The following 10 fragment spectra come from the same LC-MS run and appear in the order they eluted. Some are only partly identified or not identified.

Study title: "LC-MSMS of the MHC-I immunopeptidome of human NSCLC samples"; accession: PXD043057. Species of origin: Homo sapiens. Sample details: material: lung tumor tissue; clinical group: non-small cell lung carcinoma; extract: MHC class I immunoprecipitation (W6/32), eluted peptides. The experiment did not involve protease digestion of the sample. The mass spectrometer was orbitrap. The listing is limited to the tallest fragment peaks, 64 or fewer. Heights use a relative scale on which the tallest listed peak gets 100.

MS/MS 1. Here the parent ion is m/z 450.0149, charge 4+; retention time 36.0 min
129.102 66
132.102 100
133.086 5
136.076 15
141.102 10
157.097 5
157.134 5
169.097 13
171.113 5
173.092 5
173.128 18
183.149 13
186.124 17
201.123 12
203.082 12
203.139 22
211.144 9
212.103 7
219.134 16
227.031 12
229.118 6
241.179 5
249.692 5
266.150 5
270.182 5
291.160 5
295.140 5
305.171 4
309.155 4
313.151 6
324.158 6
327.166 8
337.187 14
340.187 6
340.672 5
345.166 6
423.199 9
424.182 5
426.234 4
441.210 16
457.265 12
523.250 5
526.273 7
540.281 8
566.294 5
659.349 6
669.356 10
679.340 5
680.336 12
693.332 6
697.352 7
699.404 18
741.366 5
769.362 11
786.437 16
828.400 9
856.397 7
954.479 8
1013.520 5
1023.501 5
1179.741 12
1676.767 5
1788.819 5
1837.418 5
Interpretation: KKVGIVGKYGTRYGASL
Match probability: 60%
Alternative assignments: APEKSRKHLALYSLAI (prob. 10%)
More than one sequence is compatible with the scan.
Precursor neutral mass: 1796.030 Da
Labelled peaks (first sequence):
129.102 66 b2 2+
132.102 100 y1
133.086 5 unassigned
136.076 15 Y immonium
141.102 10 unassigned
157.097 5 unassigned
157.134 5 unassigned
169.097 13 unassigned
171.113 5 unassigned
173.092 5 unassigned
173.128 18 unassigned
183.149 13 unassigned
186.124 17 unassigned
201.123 12 y2-H2O
203.082 12 unassigned
203.139 22 unassigned
211.144 9 unassigned
212.103 7 unassigned
219.134 16 y2
227.031 12 unassigned
229.118 6 unassigned
241.179 5 unassigned
249.692 5 unassigned
266.150 5 unassigned
270.182 5 internal VGI
291.160 5 unassigned
295.140 5 unassigned
305.171 4 unassigned
309.155 4 unassigned
313.151 6 unassigned
324.158 6 unassigned
327.166 8 unassigned
337.187 14 unassigned
340.187 6 unassigned
340.672 5 unassigned
345.166 6 unassigned
423.199 9 unassigned
424.182 5 unassigned
426.234 4 unassigned
441.210 16 unassigned
457.265 12 unassigned
523.250 5 unassigned
526.273 7 unassigned
540.281 8 unassigned
566.294 5 unassigned
659.349 6 unassigned
669.356 10 unassigned
679.340 5 unassigned
680.336 12 unassigned
693.332 6 unassigned
697.352 7 unassigned
699.404 18 unassigned
741.366 5 unassigned
769.362 11 unassigned
786.437 16 unassigned
828.400 9 unassigned
856.397 7 unassigned
954.479 8 unassigned
1013.520 5 unassigned
1023.501 5 unassigned
1179.741 12 unassigned
1676.767 5 unassigned
1788.819 5 unassigned
1837.418 5 unassigned

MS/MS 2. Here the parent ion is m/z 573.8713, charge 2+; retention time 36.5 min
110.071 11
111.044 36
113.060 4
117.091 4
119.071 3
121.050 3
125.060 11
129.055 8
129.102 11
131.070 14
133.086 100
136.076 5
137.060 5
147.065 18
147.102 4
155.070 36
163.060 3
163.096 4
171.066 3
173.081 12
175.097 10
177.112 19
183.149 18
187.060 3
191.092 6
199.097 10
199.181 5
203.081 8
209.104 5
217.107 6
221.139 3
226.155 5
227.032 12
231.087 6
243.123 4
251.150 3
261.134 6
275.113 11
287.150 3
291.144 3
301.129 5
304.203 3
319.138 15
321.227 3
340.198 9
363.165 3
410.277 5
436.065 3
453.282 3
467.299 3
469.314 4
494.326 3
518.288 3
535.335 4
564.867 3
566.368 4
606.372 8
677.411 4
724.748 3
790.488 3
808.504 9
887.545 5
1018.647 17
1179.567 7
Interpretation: KPIAGKVIHAL
Match probability: 90%
Modified residues: none; Cleavages seen: 7 of 10; Precursor neutral mass: 1145.728 Da
Labelled peaks:
110.071 11 H immonium
111.044 36 unassigned
113.060 4 unassigned
117.091 4 unassigned
119.071 3 unassigned
121.050 3 unassigned
125.060 11 unassigned
129.055 8 unassigned
129.102 11 unassigned
131.070 14 unassigned
133.086 100 unassigned
136.076 5 unassigned
137.060 5 unassigned
147.065 18 unassigned
147.102 4 unassigned
155.070 36 unassigned
163.060 3 unassigned
163.096 4 unassigned
171.066 3 unassigned
173.081 12 unassigned
175.097 10 unassigned
177.112 19 unassigned
183.149 18 unassigned
187.060 3 unassigned
191.092 6 unassigned
199.097 10 unassigned
199.181 5 unassigned
203.081 8 unassigned
209.104 5 unassigned
217.107 6 unassigned
221.139 3 unassigned
226.155 5 b2
227.032 12 unassigned
231.087 6 unassigned
243.123 4 unassigned
251.150 3 unassigned
261.134 6 unassigned
275.113 11 unassigned
287.150 3 unassigned
291.144 3 unassigned
301.129 5 unassigned
304.203 3 unassigned
319.138 15 unassigned
321.227 3 b3-H2O
340.198 9 y3
363.165 3 unassigned
410.277 5 b4
436.065 3 unassigned
453.282 3 y4
467.299 3 b5
469.314 4 unassigned
494.326 3 unassigned
518.288 3 unassigned
535.335 4 unassigned
564.867 3 precursor-H2O 2+
566.368 4 unassigned
606.372 8 unassigned
677.411 4 unassigned
724.748 3 unassigned
790.488 3 unassigned
808.504 9 y8
887.545 5 unassigned
1018.647 17 y10
1179.567 7 unassigned

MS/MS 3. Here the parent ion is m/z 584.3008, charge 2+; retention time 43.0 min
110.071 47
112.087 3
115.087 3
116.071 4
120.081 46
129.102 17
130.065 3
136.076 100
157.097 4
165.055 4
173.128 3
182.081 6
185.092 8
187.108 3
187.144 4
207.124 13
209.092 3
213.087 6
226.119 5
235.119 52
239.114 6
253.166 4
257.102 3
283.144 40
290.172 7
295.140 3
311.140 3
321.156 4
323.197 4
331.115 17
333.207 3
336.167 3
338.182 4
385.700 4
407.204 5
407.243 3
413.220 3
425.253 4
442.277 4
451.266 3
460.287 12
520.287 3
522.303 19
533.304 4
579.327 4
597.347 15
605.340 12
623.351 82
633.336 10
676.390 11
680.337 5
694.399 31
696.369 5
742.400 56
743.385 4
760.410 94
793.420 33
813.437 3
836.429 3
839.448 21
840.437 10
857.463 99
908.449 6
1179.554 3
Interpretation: YFPHTAIRY
Match probability: 99%
Modified residues: none; Cleavages seen: 7 of 8; Precursor neutral mass: 1166.587 Da
Labelled peaks:
110.071 47 H immonium
112.087 3 R-NH3 immonium
115.087 3 unassigned
116.071 4 unassigned
120.081 46 F immonium
129.102 17 unassigned
130.065 3 unassigned
136.076 100 Y immonium
157.097 4 unassigned
165.055 4 unassigned
173.128 3 unassigned
182.081 6 y1
185.092 8 unassigned
187.108 3 unassigned
187.144 4 unassigned
207.124 13 internal PH-CO
209.092 3 unassigned
213.087 6 unassigned
226.119 5 unassigned
235.119 52 internal PH
239.114 6 internal HT
253.166 4 unassigned
257.102 3 unassigned
283.144 40 a2
290.172 7 unassigned
295.140 3 unassigned
311.140 3 b2
321.156 4 y2-NH3
323.197 4 unassigned
331.115 17 unassigned
333.207 3 unassigned
336.167 3 internal PHT
338.182 4 y2
385.700 4 unassigned
407.204 5 internal PHTA
407.243 3 unassigned
413.220 3 unassigned
425.253 4 unassigned
442.277 4 internal TAIR
451.266 3 y3
460.287 12 unassigned
520.287 3 internal PHTAI
522.303 19 y4
533.304 4 unassigned
579.327 4 unassigned
597.347 15 unassigned
605.340 12 y5-H2O
623.351 82 y5
633.336 10 unassigned
676.390 11 internal PHTAIR
680.337 5 unassigned
694.399 31 unassigned
696.369 5 unassigned
742.400 56 y6-H2O
743.385 4 y6-NH3
760.410 94 y6
793.420 33 unassigned
813.437 3 unassigned
836.429 3 unassigned
839.448 21 y7-H2O
840.437 10 y7-NH3
857.463 99 y7
908.449 6 unassigned
1179.554 3 unassigned
Likely interfering peptide: YPDPYSRASL (2+, m/z 584.78): y3 290.17 | y5 533.30 | y6 696.37 | y7 793.42 | y8 908.45

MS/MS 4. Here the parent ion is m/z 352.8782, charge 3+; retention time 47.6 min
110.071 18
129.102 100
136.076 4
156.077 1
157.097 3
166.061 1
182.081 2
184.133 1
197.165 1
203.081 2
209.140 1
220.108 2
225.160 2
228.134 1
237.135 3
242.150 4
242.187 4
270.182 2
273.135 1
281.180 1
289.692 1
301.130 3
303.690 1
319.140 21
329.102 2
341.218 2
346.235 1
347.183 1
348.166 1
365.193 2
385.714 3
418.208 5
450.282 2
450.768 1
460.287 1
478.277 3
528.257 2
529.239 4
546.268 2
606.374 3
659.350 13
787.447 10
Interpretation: GVLKIQVHY
Match probability: 99%
Modified residues: none; Cleavages seen: 7 of 8; Precursor neutral mass: 1055.613 Da
Labelled peaks:
110.071 18 H immonium
129.102 100 a2
136.076 4 Y immonium
156.077 1 unassigned
157.097 3 b2
166.061 1 unassigned
182.081 2 y1
184.133 1 unassigned
197.165 1 unassigned
203.081 2 unassigned
209.140 1 internal VH-CO
220.108 2 unassigned
225.160 2 unassigned
228.134 1 internal QV
237.135 3 internal VH
242.150 4 internal IQ
242.187 4 a3
270.182 2 b3
273.135 1 unassigned
281.180 1 unassigned
289.692 1 unassigned
301.130 3 y2-H2O
303.690 1 unassigned
319.140 21 y2
329.102 2 unassigned
341.218 2 internal IQV
346.235 1 unassigned
347.183 1 unassigned
348.166 1 unassigned
365.193 2 internal QVH
385.714 3 y6-NH3 2+
418.208 5 y3
450.282 2 unassigned
450.768 1 y7 2+
460.287 1 unassigned
478.277 3 internal IQVH
528.257 2 y4-H2O
529.239 4 y4-NH3
546.268 2 y4
606.374 3 unassigned
659.350 13 y5
787.447 10 y6

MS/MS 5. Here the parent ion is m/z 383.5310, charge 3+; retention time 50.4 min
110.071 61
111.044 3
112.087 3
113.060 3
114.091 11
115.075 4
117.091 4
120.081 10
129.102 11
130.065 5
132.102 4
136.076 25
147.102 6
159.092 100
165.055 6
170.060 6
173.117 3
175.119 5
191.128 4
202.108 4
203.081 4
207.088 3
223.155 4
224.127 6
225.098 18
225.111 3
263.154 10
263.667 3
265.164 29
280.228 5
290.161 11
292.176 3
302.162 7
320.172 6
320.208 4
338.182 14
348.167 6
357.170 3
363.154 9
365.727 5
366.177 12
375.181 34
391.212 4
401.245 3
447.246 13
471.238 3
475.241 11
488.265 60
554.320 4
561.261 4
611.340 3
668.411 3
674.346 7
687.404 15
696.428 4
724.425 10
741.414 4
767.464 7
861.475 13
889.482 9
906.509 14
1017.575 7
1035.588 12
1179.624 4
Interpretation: HSIHWPCRL
Match probability: 99%
Modified residues: none; Cleavages seen: 6 of 8; Precursor neutral mass: 1147.571 Da
Labelled peaks:
110.071 61 H immonium
111.044 3 unassigned
112.087 3 R-NH3 immonium
113.060 3 unassigned
114.091 11 y1-H2O
115.075 4 unassigned
117.091 4 unassigned
120.081 10 unassigned
129.102 11 unassigned
130.065 5 unassigned
132.102 4 y1
136.076 25 unassigned
147.102 6 unassigned
159.092 100 W immonium
165.055 6 unassigned
170.060 6 unassigned
173.117 3 unassigned
175.119 5 unassigned
191.128 4 unassigned
202.108 4 unassigned
203.081 4 unassigned
207.088 3 b2-H2O
223.155 4 unassigned
224.127 6 unassigned
225.098 18 b2
225.111 3 unassigned
263.154 10 unassigned
263.667 3 unassigned
265.164 29 unassigned
280.228 5 unassigned
290.161 11 unassigned
292.176 3 unassigned
302.162 7 unassigned
320.172 6 b3-H2O
320.208 4 unassigned
338.182 14 b3
348.167 6 unassigned
357.170 3 internal PCR
363.154 9 unassigned
365.727 5 unassigned
366.177 12 unassigned
375.181 34 unassigned
391.212 4 y3
401.245 3 unassigned
447.246 13 a4
471.238 3 y4-NH3
475.241 11 b4
488.265 60 y4
554.320 4 unassigned
561.261 4 unassigned
611.340 3 unassigned
668.411 3 unassigned
674.346 7 y5
687.404 15 unassigned
696.428 4 unassigned
724.425 10 unassigned
741.414 4 unassigned
767.464 7 unassigned
861.475 13 unassigned
889.482 9 unassigned
906.509 14 unassigned
1017.575 7 unassigned
1035.588 12 unassigned
1179.624 4 unassigned

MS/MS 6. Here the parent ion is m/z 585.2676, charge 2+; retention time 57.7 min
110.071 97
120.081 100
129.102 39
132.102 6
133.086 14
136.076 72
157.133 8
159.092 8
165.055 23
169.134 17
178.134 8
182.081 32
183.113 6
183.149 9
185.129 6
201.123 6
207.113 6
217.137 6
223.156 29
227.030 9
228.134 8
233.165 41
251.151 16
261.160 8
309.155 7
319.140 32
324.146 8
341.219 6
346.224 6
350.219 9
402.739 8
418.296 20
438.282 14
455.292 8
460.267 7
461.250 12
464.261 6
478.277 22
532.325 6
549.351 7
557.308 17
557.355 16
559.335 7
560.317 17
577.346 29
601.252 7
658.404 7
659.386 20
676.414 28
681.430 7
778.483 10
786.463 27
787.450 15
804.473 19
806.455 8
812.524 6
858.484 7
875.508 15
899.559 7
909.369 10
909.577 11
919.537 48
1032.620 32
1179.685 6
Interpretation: LFSETSWHY
Match probability: 85%
Modified residues: none; Cleavages seen: 3 of 8; Precursor neutral mass: 1168.521 Da
Labelled peaks:
110.071 97 H immonium
120.081 100 F immonium
129.102 39 unassigned
132.102 6 unassigned
133.086 14 unassigned
136.076 72 Y immonium
157.133 8 unassigned
159.092 8 W immonium
165.055 23 unassigned
169.134 17 unassigned
178.134 8 unassigned
182.081 32 y1
183.113 6 unassigned
183.149 9 unassigned
185.129 6 unassigned
201.123 6 unassigned
207.113 6 unassigned
217.137 6 unassigned
223.156 29 unassigned
227.030 9 unassigned
228.134 8 unassigned
233.165 41 a2
251.151 16 unassigned
261.160 8 b2
309.155 7 unassigned
319.140 32 y2
324.146 8 unassigned
341.219 6 unassigned
346.224 6 unassigned
350.219 9 unassigned
402.739 8 unassigned
418.296 20 unassigned
438.282 14 unassigned
455.292 8 unassigned
460.267 7 unassigned
461.250 12 unassigned
464.261 6 unassigned
478.277 22 unassigned
532.325 6 unassigned
549.351 7 unassigned
557.308 17 unassigned
557.355 16 unassigned
559.335 7 unassigned
560.317 17 unassigned
577.346 29 unassigned
601.252 7 unassigned
658.404 7 unassigned
659.386 20 unassigned
676.414 28 unassigned
681.430 7 unassigned
778.483 10 unassigned
786.463 27 unassigned
787.450 15 unassigned
804.473 19 unassigned
806.455 8 unassigned
812.524 6 unassigned
858.484 7 unassigned
875.508 15 unassigned
899.559 7 unassigned
909.369 10 y7
909.577 11 unassigned
919.537 48 unassigned
1032.620 32 unassigned
1179.685 6 unassigned

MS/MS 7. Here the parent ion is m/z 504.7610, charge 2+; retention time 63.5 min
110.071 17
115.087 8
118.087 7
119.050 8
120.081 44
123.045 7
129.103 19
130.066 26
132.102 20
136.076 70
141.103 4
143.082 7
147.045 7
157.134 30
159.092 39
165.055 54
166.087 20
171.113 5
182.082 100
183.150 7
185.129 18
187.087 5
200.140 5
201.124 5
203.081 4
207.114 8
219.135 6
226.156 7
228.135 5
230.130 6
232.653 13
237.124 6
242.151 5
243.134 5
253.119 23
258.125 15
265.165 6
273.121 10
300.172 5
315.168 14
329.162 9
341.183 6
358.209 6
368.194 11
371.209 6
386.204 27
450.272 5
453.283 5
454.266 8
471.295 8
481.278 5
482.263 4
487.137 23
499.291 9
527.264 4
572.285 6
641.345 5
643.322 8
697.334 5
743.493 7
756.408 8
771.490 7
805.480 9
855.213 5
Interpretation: IASNIWAAY
Match probability: 99%
Modified residues: none; Cleavages seen: 5 of 8; Precursor neutral mass: 1007.507 Da
Labelled peaks:
110.071 17 unassigned
115.087 8 unassigned
118.087 7 unassigned
119.050 8 unassigned
120.081 44 unassigned
123.045 7 unassigned
129.103 19 unassigned
130.066 26 unassigned
132.102 20 unassigned
136.076 70 Y immonium
141.103 4 unassigned
143.082 7 unassigned
147.045 7 unassigned
157.134 30 a2
159.092 39 W immonium
165.055 54 unassigned
166.087 20 unassigned
171.113 5 unassigned
182.082 100 y1
183.150 7 unassigned
185.129 18 b2
187.087 5 unassigned
200.140 5 unassigned
201.124 5 unassigned
203.081 4 unassigned
207.114 8 unassigned
219.135 6 unassigned
226.156 7 unassigned
228.135 5 unassigned
230.130 6 unassigned
232.653 13 unassigned
237.124 6 unassigned
242.151 5 unassigned
243.134 5 unassigned
253.119 23 y2
258.125 15 unassigned
265.165 6 unassigned
273.121 10 internal ASN
300.172 5 unassigned
315.168 14 internal SNI
329.162 9 internal WAA
341.183 6 unassigned
358.209 6 a4
368.194 11 b4-H2O
371.209 6 internal IWA
386.204 27 b4
450.272 5 unassigned
453.283 5 unassigned
454.266 8 unassigned
471.295 8 a5
481.278 5 b5-H2O
482.263 4 b5-NH3
487.137 23 unassigned
499.291 9 b5
527.264 4 unassigned
572.285 6 unassigned
641.345 5 unassigned
643.322 8 unassigned
697.334 5 unassigned
743.493 7 unassigned
756.408 8 b7
771.490 7 unassigned
805.480 9 unassigned
855.213 5 unassigned

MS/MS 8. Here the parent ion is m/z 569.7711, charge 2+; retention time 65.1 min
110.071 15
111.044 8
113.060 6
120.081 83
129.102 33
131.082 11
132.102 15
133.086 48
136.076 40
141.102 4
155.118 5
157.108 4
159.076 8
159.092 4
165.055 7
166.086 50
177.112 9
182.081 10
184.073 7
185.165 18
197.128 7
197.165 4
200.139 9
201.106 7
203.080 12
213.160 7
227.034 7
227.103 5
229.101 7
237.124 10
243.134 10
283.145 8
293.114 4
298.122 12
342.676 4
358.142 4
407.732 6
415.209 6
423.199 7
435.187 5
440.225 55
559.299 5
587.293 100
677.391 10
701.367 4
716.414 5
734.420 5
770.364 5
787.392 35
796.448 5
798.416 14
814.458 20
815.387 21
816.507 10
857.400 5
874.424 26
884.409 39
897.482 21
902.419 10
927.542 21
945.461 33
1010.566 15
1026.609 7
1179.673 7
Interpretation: RPADFPMSAF
Match probability: 99%
Modified residues: none; Cleavages seen: 6 of 9; Precursor neutral mass: 1137.528 Da
Labelled peaks:
110.071 15 unassigned
111.044 8 unassigned
113.060 6 unassigned
120.081 83 F immonium
129.102 33 unassigned
131.082 11 unassigned
132.102 15 unassigned
133.086 48 unassigned
136.076 40 unassigned
141.102 4 unassigned
155.118 5 unassigned
157.108 4 unassigned
159.076 8 unassigned
159.092 4 unassigned
165.055 7 unassigned
166.086 50 y1
177.112 9 unassigned
182.081 10 unassigned
184.073 7 unassigned
185.165 18 unassigned
197.128 7 unassigned
197.165 4 unassigned
200.139 9 unassigned
201.106 7 unassigned
203.080 12 unassigned
213.160 7 unassigned
227.034 7 unassigned
227.103 5 unassigned
229.101 7 unassigned
237.124 10 y2
243.134 10 unassigned
283.145 8 unassigned
293.114 4 unassigned
298.122 12 unassigned
342.676 4 b6 2+
358.142 4 unassigned
407.732 6 unassigned
415.209 6 unassigned
423.199 7 b4-NH3
435.187 5 unassigned
440.225 55 b4
559.299 5 a5
587.293 100 b5
677.391 10 unassigned
701.367 4 unassigned
716.414 5 unassigned
734.420 5 unassigned
770.364 5 unassigned
787.392 35 a7
796.448 5 unassigned
798.416 14 unassigned
814.458 20 unassigned
815.387 21 b7
816.507 10 unassigned
857.400 5 unassigned
874.424 26 a8
884.409 39 b8-H2O
897.482 21 unassigned
902.419 10 b8
927.542 21 unassigned
945.461 33 unassigned
1010.566 15 unassigned
1026.609 7 unassigned
1179.673 7 unassigned

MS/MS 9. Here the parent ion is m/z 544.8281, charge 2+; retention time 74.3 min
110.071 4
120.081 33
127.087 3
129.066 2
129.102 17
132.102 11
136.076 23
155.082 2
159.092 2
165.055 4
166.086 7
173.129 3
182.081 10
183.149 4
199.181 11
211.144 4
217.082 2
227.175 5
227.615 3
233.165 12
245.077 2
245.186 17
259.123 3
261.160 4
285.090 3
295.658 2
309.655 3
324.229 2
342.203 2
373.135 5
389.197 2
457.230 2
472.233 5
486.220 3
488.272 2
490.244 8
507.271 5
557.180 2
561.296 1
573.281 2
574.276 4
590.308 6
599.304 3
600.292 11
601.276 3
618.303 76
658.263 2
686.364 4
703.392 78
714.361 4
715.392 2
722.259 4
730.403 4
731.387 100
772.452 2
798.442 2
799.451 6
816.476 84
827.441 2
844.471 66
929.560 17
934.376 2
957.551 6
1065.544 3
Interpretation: RMTTQLLLL
Match probability: 99%
Modified residues: none; Cleavages seen: 6 of 8; Precursor neutral mass: 1087.642 Da
Labelled peaks:
110.071 4 unassigned
120.081 33 unassigned
127.087 3 unassigned
129.066 2 unassigned
129.102 17 unassigned
132.102 11 y1
136.076 23 unassigned
155.082 2 unassigned
159.092 2 unassigned
165.055 4 unassigned
166.086 7 unassigned
173.129 3 unassigned
182.081 10 unassigned
183.149 4 unassigned
199.181 11 unassigned
211.144 4 unassigned
217.082 2 unassigned
227.175 5 y2-H2O
227.615 3 unassigned
233.165 12 unassigned
245.077 2 unassigned
245.186 17 y2
259.123 3 unassigned
261.160 4 unassigned
285.090 3 unassigned
295.658 2 unassigned
309.655 3 b5 2+
324.229 2 unassigned
342.203 2 unassigned
373.135 5 unassigned
389.197 2 b3
457.230 2 unassigned
472.233 5 b4-H2O
486.220 3 unassigned
488.272 2 unassigned
490.244 8 b4
507.271 5 unassigned
557.180 2 unassigned
561.296 1 unassigned
573.281 2 unassigned
574.276 4 unassigned
590.308 6 a5
599.304 3 unassigned
600.292 11 b5-H2O
601.276 3 b5-NH3
618.303 76 b5
658.263 2 unassigned
686.364 4 unassigned
703.392 78 a6
714.361 4 b6-NH3
715.392 2 unassigned
722.259 4 unassigned
730.403 4 unassigned
731.387 100 b6
772.452 2 unassigned
798.442 2 unassigned
799.451 6 unassigned
816.476 84 a7
827.441 2 b7-NH3
844.471 66 b7
929.560 17 a8
934.376 2 unassigned
957.551 6 b8
1065.544 3 unassigned

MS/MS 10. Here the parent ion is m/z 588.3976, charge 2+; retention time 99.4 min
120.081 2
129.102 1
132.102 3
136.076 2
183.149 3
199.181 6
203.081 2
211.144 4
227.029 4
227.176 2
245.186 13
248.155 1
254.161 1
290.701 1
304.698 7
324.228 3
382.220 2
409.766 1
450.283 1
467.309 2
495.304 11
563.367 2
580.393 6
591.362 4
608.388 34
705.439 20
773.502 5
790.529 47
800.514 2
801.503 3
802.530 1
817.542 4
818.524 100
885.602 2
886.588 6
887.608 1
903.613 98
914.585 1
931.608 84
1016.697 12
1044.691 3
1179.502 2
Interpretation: RPQLLPLLLL
Match probability: 98%
Modified residues: none; Cleavages seen: 8 of 9; Precursor neutral mass: 1174.781 Da
Labelled peaks:
120.081 2 unassigned
129.102 1 unassigned
132.102 3 y1
136.076 2 unassigned
183.149 3 internal LP-CO
199.181 6 unassigned
203.081 2 unassigned
211.144 4 internal LP
227.029 4 unassigned
227.176 2 y2-H2O
245.186 13 y2
248.155 1 unassigned
254.161 1 b2
290.701 1 unassigned
304.698 7 b5 2+
324.228 3 internal LLP
382.220 2 b3
409.766 1 b7 2+
450.283 1 unassigned
467.309 2 a4
495.304 11 b4
563.367 2 unassigned
580.393 6 a5
591.362 4 b5-NH3
608.388 34 b5
705.439 20 b6
773.502 5 unassigned
790.529 47 a7
800.514 2 b7-H2O
801.503 3 b7-NH3
802.530 1 unassigned
817.542 4 unassigned
818.524 100 b7
885.602 2 unassigned
886.588 6 unassigned
887.608 1 unassigned
903.613 98 a8
914.585 1 b8-NH3
931.608 84 b8
1016.697 12 a9
1044.691 3 b9
1179.502 2 unassigned